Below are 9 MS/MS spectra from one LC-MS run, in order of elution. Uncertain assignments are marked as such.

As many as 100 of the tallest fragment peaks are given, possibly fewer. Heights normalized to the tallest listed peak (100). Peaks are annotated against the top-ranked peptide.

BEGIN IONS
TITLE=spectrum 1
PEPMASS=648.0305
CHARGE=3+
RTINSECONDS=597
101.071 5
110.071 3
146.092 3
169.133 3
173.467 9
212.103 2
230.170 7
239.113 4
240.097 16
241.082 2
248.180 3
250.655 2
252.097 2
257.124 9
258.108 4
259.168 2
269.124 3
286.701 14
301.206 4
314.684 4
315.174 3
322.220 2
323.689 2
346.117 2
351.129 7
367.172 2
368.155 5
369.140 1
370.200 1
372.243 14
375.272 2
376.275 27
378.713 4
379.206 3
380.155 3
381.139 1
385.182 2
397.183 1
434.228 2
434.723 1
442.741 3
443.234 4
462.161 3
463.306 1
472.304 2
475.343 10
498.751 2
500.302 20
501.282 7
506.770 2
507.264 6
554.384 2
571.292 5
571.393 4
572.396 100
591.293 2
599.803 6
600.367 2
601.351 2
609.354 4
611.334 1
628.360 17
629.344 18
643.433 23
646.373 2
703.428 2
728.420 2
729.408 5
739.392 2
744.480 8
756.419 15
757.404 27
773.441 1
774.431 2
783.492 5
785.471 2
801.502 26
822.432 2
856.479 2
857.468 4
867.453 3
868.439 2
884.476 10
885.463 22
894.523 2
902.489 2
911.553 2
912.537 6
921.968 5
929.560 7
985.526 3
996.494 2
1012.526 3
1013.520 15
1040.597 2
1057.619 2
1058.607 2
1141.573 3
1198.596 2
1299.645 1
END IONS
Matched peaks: y_1 +K[TMT6plex] 376.275, y_2 +V 475.343, y_3 +P 572.396, y_3 2+ 286.701, y_4 +A 643.433, y_4 2+ 322.220, y_5 +T 744.480, y_6 +G 801.502, y_7 +Q 929.560, y_8 +Q 1057.619, b_1 +[TMT6plex]-A 301.206, b_2 +A 372.243, b_3 +Q 500.302, b_4 +Q 628.360, b_5 +Q 756.419, b_6 +Q[Deamidated] 885.463, b_7 +Q 1013.520, b_8 +Q 1141.573, b_9 +G 1198.596, b_10 +T 1299.645, y_3-H2O 554.384, y_6-H2O 783.492, y_7-H2O 911.553, y_7-NH3 912.537, y_8-NH3 1040.597, b_4-NH3 611.334, b_5-NH3 739.392, b_6-H2O 867.453, b_6-NH3 868.439, b_7-NH3 996.494, a_3 472.304, a_4 600.367, a_5 728.420, a_6 857.468, a_7 985.526, internal QQ 257.124, internal QQ[Deamidated] 258.108, internal QQQ 385.182, imm Q 101.071, intact tag 230.170
Interpretation: [TMT6plex]-AAQQQQ[Deamidated]QQGTAPVK[TMT6plex]
Match probability: 0.35
Alternatives: [TMT6plex]-AAQQQ[Deamidated]QQQGTAPVK[TMT6plex] (prob. 0.25); [TMT6plex]-AAQQ[Deamidated]QQQQGTAPVK[TMT6plex] (prob. 0.25); [TMT6plex]-AAQQQQQ[Deamidated]QGTAPVK[TMT6plex] (prob. 0.05)
These differ only in where the modification sits.
Protein match: ATP synthase F(0) complex subunit e, mitochondrial (CTHT_0056980, G0SCF0) | Location: 62-75 | Organism: Chaetomium thermophilum

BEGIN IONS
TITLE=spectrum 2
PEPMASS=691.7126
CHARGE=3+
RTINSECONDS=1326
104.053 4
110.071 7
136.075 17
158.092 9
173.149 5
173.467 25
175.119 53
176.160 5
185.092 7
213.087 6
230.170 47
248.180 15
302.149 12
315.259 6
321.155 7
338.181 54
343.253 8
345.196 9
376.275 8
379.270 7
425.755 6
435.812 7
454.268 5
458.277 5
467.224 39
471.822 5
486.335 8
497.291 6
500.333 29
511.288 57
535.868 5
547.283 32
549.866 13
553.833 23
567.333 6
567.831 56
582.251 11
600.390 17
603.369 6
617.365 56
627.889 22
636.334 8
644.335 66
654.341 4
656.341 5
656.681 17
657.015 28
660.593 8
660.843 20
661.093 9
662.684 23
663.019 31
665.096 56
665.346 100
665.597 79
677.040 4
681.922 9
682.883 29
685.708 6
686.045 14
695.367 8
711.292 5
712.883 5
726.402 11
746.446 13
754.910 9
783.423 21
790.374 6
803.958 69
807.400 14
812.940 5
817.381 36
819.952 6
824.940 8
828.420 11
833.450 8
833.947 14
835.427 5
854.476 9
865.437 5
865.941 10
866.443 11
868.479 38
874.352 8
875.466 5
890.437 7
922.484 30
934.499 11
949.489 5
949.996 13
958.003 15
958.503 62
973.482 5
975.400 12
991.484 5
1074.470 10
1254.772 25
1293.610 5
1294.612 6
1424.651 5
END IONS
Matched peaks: y_1 +R 175.119, y_2 +Y 338.181, y_3 +E 467.224, y_4 +D 582.251, y_5 +E 711.292, y_6 +Y 874.352, y_7 +T 975.400, y_8 +V 1074.470, y_11 2+ +K[TMT6plex]LE[Carbamidomethyl] 865.941, b_1 +[TMT6plex]-L 343.253, b_4 2+ +K[TMT6plex]LE[Carbamidomethyl] 500.333, b_5 2+ +V 549.866, b_6 2+ +T 600.390, b_7 2+ +Y 681.922, b_8 2+ +E 746.446, b_9 2+ +D 803.958, b_10 2+ +E 868.479, y_1-NH3 158.092, y_2-NH3 321.155, a_1 315.259, precursor-H2O 3+ 685.708, imm Y 136.075, intact tag 230.170, y_11 2+ isotope 866.443
Interpretation: [TMT6plex]-LK[TMT6plex]LE[Carbamidomethyl]VTYEDEYR
Match probability: 0.65
Alternatives: another sequence or form (prob. 0.35)

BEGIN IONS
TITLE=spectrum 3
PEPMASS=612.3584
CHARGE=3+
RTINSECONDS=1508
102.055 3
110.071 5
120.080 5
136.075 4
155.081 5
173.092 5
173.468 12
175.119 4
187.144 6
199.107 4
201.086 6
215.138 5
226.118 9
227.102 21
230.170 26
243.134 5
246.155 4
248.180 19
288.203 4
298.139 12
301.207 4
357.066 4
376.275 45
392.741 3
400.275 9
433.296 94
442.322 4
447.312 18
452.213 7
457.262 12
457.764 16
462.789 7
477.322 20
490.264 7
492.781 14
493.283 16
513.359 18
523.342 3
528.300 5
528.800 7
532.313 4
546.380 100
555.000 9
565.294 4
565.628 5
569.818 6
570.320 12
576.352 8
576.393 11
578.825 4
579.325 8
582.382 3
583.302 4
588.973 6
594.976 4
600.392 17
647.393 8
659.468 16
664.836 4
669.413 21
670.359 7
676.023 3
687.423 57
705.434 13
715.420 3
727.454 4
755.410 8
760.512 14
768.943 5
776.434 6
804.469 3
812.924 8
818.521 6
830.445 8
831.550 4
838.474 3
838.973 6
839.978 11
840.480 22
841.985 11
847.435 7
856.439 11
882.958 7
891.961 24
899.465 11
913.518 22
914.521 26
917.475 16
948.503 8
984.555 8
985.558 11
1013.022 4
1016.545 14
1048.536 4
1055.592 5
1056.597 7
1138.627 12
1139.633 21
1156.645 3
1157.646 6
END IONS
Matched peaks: y_1 +K[TMT6plex] 376.275, y_2 +T 477.322, y_3 +V 576.393, y_4 +E 705.434, y_5 +I 818.521, b_2 +[TMT6plex]-VL 442.322, b_4 +TG 600.392, b_5 +D 715.420, b_6 +D 830.445, b_7 +S 917.475, b_8 +V 1016.545, y_4-H2O 687.423, b_4-H2O 582.382, b_7-H2O 899.465, imm E 102.055, intact tag 230.170
Interpretation: [TMT6plex]-VLTGDDSVIEVTK[TMT6plex] at M+1
Match probability: 0.99
Alternatives: n/a
Theoretical neutral mass: 1833.0501 Da | Cleavages seen: 10 of 12 | Protein match: Dedicator of cytokinesis protein 1 (CTHT_0015580, G0S212) | Location: 262-274 | Organism: Chaetomium thermophilum | Order taken from the database: V1-L2, T3-G4

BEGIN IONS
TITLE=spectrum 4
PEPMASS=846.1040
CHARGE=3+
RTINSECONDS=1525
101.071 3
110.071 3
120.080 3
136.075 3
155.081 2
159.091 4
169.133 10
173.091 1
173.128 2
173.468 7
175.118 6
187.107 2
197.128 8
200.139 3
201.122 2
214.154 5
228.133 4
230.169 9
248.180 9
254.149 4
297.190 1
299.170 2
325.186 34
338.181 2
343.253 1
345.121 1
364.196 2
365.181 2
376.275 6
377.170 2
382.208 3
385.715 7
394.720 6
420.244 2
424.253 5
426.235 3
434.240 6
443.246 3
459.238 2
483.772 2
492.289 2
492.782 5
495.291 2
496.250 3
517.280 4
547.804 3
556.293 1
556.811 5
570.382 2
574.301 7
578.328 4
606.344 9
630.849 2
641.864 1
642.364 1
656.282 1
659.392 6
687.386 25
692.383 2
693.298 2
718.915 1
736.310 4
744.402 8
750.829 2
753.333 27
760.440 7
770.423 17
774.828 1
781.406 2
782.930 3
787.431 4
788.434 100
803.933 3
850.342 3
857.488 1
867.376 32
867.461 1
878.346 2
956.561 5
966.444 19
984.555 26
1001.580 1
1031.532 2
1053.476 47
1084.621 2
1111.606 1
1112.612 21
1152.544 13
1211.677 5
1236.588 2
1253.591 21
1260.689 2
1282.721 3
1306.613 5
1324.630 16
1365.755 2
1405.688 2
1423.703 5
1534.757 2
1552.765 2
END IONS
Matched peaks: y_1 +R 175.118, y_2 +Y 338.181, y_4 +SA 496.250, y_5 +C[Carbamidomethyl] 656.282, y_6 +P 753.333, y_6 2+ 377.170, y_7 +N 867.376, y_8 +V 966.444, y_9 +S 1053.476, y_10 +V 1152.544, y_11 +T 1253.591, y_12 +A 1324.630, y_13 +V 1423.703, b_3 +[TMT6plex]-GTE 517.280, b_4 +G 574.301, b_5 +L 687.386, b_6 +T 788.434, b_8 +PV 984.555, b_9 +Q 1112.612, b_10 +V 1211.677, b_11 +A 1282.721, y_6-NH3 736.310, y_7-NH3 850.342, y_12-H2O 1306.613, y_13-H2O 1405.688, b_4-H2O 556.293, b_6-H2O 770.423, b_12-H2O 1365.755, a_5 659.392, a_6 760.440, a_8 956.561, a_9 1084.621, internal AT-H2O 155.081, internal PV-CO 169.133, internal AT 173.091, internal TV-CO 173.128, internal VS 187.107, internal PV 197.128, internal VQ-CO 200.139, internal TV 201.122, internal VQ 228.133, internal QVA 299.170, internal PVQ 325.186, internal PC[Carbamidomethyl]S 345.121, internal PVQV 424.253, internal TPVQ 426.235, internal PVQVA 495.291, imm Q 101.071, imm Y 136.075, intact tag 230.169
Interpretation: [TMT6plex]-GTEGLTPVQVATVSVNPC[Carbamidomethyl]SAYR at M+1
Match probability: 0.99
Alternatives: n/a
Theoretical neutral mass: 2534.3002 Da | Cleavages seen: 17 of 21 | Protein match: enoyl-[acyl-carrier-protein] reductase (CTHT_0013250, G0S1D9) | Location: 186-207 | Organism: Chaetomium thermophilum | Order taken from the database: G1-E3, P7-V8, S19-A20

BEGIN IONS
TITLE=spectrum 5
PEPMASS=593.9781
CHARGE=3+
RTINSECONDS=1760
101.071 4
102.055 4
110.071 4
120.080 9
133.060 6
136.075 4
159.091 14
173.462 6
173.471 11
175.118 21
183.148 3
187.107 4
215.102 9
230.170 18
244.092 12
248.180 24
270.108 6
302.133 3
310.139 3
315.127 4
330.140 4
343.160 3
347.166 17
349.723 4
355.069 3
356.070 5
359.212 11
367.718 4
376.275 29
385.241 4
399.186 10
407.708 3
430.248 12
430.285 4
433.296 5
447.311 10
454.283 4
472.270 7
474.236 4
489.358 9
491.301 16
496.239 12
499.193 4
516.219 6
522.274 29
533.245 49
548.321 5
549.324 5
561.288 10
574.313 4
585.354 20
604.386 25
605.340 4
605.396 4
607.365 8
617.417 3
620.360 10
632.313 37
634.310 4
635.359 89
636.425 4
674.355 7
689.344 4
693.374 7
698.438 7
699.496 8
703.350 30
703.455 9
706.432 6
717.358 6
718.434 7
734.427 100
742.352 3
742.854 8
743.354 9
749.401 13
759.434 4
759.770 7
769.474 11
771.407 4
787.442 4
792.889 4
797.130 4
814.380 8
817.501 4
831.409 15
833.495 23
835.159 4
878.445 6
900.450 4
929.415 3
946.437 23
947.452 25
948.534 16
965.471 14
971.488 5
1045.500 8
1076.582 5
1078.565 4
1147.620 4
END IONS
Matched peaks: y_1 +R 175.118, y_3 +GD 347.166, y_4 +W 533.245, y_5 +V 632.313, y_6 +A 703.350, y_7 +Q 831.409, y_8 +D 946.437, y_9 +V 1045.500, b_1 +[TMT6plex]-E 359.212, b_2 +Y 522.274, b_3 +L 635.359, b_4 +V 734.427, b_5 +V 833.495, b_7 +DQ 1076.582, b_8 +A 1147.620, y_3-NH3 330.140, y_4-NH3 516.219, y_7-NH3 814.380, y_8-NH3 929.415, a_3 607.365, a_4 706.432, internal VD-CO 187.107, internal VD 215.102, internal DQ 244.092, internal DQA 315.127, internal VDQ 343.160, imm Q 101.071, imm E 102.055, imm Y 136.075, imm W 159.091, intact tag 230.170
Interpretation: [TMT6plex]-EYLVVDQAVWGDR at M+1
Match probability: 0.99
Alternatives: n/a
Theoretical neutral mass: 1777.9202 Da | Cleavages seen: 11 of 12 | Protein match: FAD dependent oxidoreductase domain-containing protein (CTHT_0044540, G0S948) | Location: 197-209 | Organism: Chaetomium thermophilum | Order taken from the database: G11-D12

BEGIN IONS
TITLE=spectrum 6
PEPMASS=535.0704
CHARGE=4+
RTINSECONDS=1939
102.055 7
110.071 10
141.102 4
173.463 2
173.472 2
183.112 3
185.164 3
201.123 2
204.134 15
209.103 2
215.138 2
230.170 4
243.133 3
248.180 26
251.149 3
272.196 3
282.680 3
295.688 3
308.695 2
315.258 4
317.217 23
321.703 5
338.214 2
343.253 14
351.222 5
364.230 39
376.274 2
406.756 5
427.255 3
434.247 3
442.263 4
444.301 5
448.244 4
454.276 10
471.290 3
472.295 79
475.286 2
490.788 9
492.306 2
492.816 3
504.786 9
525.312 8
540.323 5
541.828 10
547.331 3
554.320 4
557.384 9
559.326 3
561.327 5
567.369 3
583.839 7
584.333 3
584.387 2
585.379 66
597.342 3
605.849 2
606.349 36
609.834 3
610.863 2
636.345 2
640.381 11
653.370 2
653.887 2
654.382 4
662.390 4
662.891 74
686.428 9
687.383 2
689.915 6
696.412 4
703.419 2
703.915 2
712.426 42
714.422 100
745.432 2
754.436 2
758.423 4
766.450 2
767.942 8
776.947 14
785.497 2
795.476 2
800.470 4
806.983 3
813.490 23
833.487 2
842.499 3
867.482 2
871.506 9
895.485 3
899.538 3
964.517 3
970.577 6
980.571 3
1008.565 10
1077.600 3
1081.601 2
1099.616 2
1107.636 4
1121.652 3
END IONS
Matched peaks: y_1 +K[TMT6plex] 376.274, y_7 2+ 541.828, y_8 2+ +E 606.349, y_9 2+ +L 662.891, y_9 3+ 442.263, y_10 2+ +V 712.426, y_10 3+ 475.286, y_11 2+ +E 776.947, y_12 2+ +L 833.487, b_1 +[TMT6plex]-I 343.253, b_2 +E 472.295, b_3 +L 585.379, b_4 +E 714.422, b_5 +V 813.490, y_8-H2O 2+ 597.342, y_9-H2O 2+ 653.887, y_9-NH3 2+ 654.382, y_10-H2O 2+ 703.419, y_10-NH3 2+ 703.915, y_11-H2O 2+ 767.942, b_3-H2O 567.369, b_4-H2O 696.412, b_5-H2O 795.476, a_1 315.258, a_2 444.301, a_3 557.384, a_4 686.428, a_5 785.497, internal SL-H2O 183.112, internal SL 201.123, internal EL-CO 215.138, internal EL 243.133, imm E 102.055, imm H 110.071, intact tag 230.170
Interpretation: [TMT6plex]-IELEVLESLQAH[Carbamidomethyl]LK[TMT6plex]
Match probability: 0.65
Alternatives: another sequence or form (prob. 0.35)

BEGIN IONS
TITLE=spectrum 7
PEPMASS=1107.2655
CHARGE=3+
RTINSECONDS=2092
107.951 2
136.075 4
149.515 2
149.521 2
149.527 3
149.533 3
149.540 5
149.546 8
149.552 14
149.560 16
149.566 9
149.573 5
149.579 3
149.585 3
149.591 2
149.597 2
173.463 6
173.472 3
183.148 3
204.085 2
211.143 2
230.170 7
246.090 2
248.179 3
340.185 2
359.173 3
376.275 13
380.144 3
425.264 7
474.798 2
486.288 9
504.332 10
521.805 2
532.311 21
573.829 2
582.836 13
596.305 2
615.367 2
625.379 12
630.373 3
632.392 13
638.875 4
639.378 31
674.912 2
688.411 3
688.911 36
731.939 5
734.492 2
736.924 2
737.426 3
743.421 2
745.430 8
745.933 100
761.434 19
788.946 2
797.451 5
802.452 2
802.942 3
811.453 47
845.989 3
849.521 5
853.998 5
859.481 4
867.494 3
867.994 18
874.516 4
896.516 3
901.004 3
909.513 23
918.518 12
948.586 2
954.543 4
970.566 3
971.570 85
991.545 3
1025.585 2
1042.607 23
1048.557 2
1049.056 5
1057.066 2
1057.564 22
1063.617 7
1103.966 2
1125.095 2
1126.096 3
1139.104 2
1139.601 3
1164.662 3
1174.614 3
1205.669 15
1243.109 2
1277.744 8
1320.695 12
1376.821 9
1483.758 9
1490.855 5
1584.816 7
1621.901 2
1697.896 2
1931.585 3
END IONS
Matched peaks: y_1 +K[TMT6plex] 376.275, y_2 +Q 504.332, y_3 +Q 632.392, y_4 +E 761.434, y_5 +I 874.516, y_6 +P 971.570, y_6 2+ 486.288, y_7 +A 1042.607, y_7 2+ 521.805, y_8 +Y 1205.669, y_9 +D 1320.695, y_10 +Y 1483.758, y_11 +T 1584.816, y_12 +L 1697.896, b_2 +[TMT6plex]-FK[TMT6plex] 734.492, b_3 +D 849.521, b_3 2+ 425.264, b_4 +V 948.586, b_4 2+ 474.798, b_5 +D 1063.617, b_5 2+ 532.311, b_6 +T 1164.662, b_6 2+ 582.836, b_7 +L 1277.744, b_7 2+ 639.378, b_8 +V 1376.821, b_8 2+ 688.911, b_9 +N 1490.855, b_9 2+ 745.933, b_10 +M 1621.901, b_10 2+ 811.453, b_11 2+ +L 867.994, b_12 2+ +T 918.518, b_14 2+ +YD 1057.564, b_15 2+ +Y 1139.104, b_16 2+ +A 1174.614, y_3-NH3 615.367, y_4-H2O 743.421, y_6-NH3 954.543, y_7-NH3 1025.585, b_6-H2O 2+ 573.829, b_7-H2O 2+ 630.373, b_9-H2O 2+ 736.924, b_9-NH3 2+ 737.426, b_10-H2O 2+ 802.452, b_10-NH3 2+ 802.942, b_11-NH3 2+ 859.481, b_12-H2O 2+ 909.513, b_13-NH3 2+ 991.545, b_14-H2O 2+ 1048.557, b_14-NH3 2+ 1049.056, internal PI-CO 183.148, internal PI 211.143, internal NM 246.090, internal PIE 340.185, internal NML 359.173, internal TYD 380.144, internal PIEQQ 596.305, imm Y 136.075, intact tag 230.170, b_15 2+ isotope 1139.601
Interpretation: [TMT6plex]-FK[TMT6plex]DVDTLVNMLTYDYAPIEQQK[TMT6plex] at M+1
Match probability: 0.99
Alternatives: n/a
Theoretical neutral mass: 3317.7826 Da | Cleavages seen: 20 of 21 | Protein match: Mannose-6-phosphate isomerase (CTHT_0040500, G0SA00) | Location: 313-334 | Organism: Chaetomium thermophilum | Order taken from the database: F1-K2

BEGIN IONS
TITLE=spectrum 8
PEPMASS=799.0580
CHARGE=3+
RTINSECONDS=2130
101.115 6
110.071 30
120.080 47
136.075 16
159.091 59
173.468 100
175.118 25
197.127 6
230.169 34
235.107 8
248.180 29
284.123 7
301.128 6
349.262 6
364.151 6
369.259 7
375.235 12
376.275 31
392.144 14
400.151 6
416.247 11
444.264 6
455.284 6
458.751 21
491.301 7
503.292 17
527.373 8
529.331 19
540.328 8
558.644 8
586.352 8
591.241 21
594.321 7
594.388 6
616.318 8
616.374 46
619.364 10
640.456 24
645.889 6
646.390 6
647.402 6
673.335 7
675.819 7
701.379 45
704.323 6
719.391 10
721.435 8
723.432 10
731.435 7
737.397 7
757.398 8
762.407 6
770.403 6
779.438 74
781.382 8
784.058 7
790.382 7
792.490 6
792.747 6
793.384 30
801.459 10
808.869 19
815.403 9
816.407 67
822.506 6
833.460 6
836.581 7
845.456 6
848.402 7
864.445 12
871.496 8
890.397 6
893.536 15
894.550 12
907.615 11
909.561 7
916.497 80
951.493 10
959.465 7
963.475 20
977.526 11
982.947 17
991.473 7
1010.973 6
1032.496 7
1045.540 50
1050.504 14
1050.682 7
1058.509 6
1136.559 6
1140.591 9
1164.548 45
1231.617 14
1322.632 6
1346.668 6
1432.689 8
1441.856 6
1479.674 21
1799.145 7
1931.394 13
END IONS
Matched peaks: y_1 +R 175.118, y_3 +SI 375.235, y_4 +Q 503.292, y_5 +L 616.374, y_6 +Y 779.438, y_7 +H 916.497, y_7 2+ 458.751, y_8 +E 1045.540, y_9 +W 1231.617, y_9 2+ 616.318, y_10 2+ +N 673.335, y_11 +S 1432.689, y_12 2+ +F 790.382, b_1 +[TMT6plex]-W 416.247, b_2 +L 529.331, b_3 +G 586.352, b_4 +D 701.379, b_5 +N[Deamidated] 816.407, b_6 +F 963.475, b_7 +S 1050.504, b_8 +N 1164.548, b_10 +WE 1479.674, b_11 2+ +H 808.869, b_12 2+ +Y 890.397, b_14 2+ +LQ 1010.973, y_6-NH3 762.407, y_12-H2O 2+ 781.382, b_7-H2O 1032.496, a_8 1136.559, precursor-NH3 3+ 793.384, internal FS 235.107, internal NW 301.128, imm H 110.071, imm F 120.080, imm Y 136.075, imm W 159.091, intact tag 230.169
Interpretation: [TMT6plex]-WLGDN[Deamidated]FSNWEHYLQSIR
Match probability: 0.99
Alternatives: n/a
Theoretical neutral mass: 2394.1596 Da | Error: -3.1 ppm | Cleavages seen: 15 of 16 | Protein match: Probable alpha/beta-glucosidase agdC (CTHT_0050770, G0SD45) | Location: 617-633 | Organism: Chaetomium thermophilum | Order taken from the database: S15-I16

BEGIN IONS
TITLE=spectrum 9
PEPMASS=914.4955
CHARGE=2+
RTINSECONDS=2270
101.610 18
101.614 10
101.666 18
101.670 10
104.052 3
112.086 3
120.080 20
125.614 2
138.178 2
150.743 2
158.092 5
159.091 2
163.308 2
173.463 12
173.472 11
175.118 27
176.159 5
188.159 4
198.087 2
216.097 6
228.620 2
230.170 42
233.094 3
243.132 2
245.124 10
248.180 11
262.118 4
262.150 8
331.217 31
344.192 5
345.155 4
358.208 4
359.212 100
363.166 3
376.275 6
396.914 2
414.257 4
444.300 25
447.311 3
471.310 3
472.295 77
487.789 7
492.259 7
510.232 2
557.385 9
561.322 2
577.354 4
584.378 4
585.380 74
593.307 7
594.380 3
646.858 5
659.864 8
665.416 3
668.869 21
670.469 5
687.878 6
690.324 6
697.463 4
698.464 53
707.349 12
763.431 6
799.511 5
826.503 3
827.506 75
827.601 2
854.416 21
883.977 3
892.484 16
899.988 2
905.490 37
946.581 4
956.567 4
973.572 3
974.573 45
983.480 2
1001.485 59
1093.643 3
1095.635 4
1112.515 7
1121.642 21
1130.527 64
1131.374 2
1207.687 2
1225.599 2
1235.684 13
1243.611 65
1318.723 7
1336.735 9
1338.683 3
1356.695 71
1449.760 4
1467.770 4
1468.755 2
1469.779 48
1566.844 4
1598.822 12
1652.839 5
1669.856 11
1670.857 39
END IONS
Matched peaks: y_1 +R 175.118, y_2 +S 262.150, y_4 +MV 492.259, y_5 +T 593.307, y_6 +N 707.349, y_7 +F 854.416, y_8 +F 1001.485, y_9 +E 1130.527, y_10 +L 1243.611, y_11 +L 1356.695, y_12 +I 1469.779, b_1 +[TMT6plex]-E 359.212, b_2 +I 472.295, b_3 +L 585.380, b_4 +L 698.464, b_5 +E 827.506, b_6 +F 974.573, b_7 +F 1121.642, b_8 +N 1235.684, b_9 +T 1336.735, b_10 +M 1467.770, b_11 +V 1566.844, y_1-NH3 158.092, y_2-NH3 245.124, y_3-NH3 344.192, y_6-NH3 690.324, y_8-H2O 983.480, y_9-H2O 1112.515, y_10-H2O 1225.599, y_11-H2O 1338.683, b_6-H2O 956.567, b_9-H2O 1318.723, b_10-H2O 1449.760, a_1 331.217, a_2 444.300, a_3 557.385, a_4 670.469, a_5 799.511, a_6 946.581, a_7 1093.643, a_8 1207.687, precursor-H2O 2+ 905.490, internal NT-H2O 198.087, internal NT 216.097, internal TM 233.094, internal LE 243.132, internal FN 262.118, internal FNT-H2O 345.155, internal FNT 363.166, internal FFNT 510.232, imm M 104.052, imm R-NH3 112.086, imm F 120.080, intact tag 230.170
Interpretation: [TMT6plex]-EILLEFFNTMVSR
Match probability: 0.99
Alternatives: n/a
Theoretical neutral mass: 1826.9803 Da | Error: -2.1 ppm | Cleavages seen: 12 of 12 | Protein match: Methyltransferase domain-containing protein (CTHT_0030420, G0S3S1) | Location: 267-279 | Organism: Chaetomium thermophilum | Order taken from the database: none

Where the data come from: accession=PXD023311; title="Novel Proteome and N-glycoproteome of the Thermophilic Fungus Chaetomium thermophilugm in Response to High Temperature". Derived from Thermochaetoides thermophila. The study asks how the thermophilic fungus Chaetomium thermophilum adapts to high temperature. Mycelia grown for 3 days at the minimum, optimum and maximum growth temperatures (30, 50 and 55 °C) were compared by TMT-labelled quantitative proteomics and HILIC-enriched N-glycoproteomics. Conditions of this sample: strain: CGMCC 3.17990; material: mycelium; medium: CCM medium; time: 3 days growth; temperature: 30, 50 and 55 °C mixed in one TMT set; fraction: 13. Proteins were digested with trypsin. Measured on Q Exactive Plus (HCD).